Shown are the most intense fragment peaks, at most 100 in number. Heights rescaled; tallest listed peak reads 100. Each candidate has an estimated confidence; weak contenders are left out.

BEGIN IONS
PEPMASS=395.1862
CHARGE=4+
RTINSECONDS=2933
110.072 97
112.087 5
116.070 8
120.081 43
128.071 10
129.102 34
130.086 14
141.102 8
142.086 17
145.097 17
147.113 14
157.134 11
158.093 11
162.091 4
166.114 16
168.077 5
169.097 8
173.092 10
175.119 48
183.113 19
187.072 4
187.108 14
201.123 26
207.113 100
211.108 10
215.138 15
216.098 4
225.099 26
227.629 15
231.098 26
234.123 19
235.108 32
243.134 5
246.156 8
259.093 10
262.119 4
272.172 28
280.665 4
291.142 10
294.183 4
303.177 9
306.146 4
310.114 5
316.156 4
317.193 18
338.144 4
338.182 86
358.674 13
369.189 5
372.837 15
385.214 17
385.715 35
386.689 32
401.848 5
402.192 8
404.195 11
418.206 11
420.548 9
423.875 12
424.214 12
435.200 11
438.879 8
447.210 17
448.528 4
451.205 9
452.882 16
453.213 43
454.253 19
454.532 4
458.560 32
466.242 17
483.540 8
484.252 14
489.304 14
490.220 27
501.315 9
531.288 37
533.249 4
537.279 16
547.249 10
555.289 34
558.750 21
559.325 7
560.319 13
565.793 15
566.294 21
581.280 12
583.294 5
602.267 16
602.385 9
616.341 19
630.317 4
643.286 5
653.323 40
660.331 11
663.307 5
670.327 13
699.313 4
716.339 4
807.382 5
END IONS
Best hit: LNFSHGDHSEHAAR, probability 99%
Modifications: none | Formula: C66H96N24O22 | Calculated mass: 1576.7131 Da | Precursor error: +1.6 ppm | Share of listed intensity explained: 25% | Bonds covered: 10 of 13 | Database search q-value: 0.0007 | Observed mass: 1576.716 Da
Annotated peaks:
  110.072 H immonium
  175.119 y1
  120.081 F immonium
  490.220 y9^2
  558.750 y10^2
  454.253 y4
  317.193 y3
  602.267 y11^2
  227.629 y4^2
  372.837 y10^3
  670.327 y6
  581.280 b5-18
  404.195 y7^2
  158.093 y1-17
  291.142 b5-18^2
  211.108 b2-17
  246.156 y2
  583.294 y5
  112.087 R-17 immonium
  807.382 y7
  310.114 int(HGD)
  401.848 y11^3
  338.144 int(EHA)

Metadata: Digest: trypsin. Instrument: Q Exactive; fragmentation: HCD.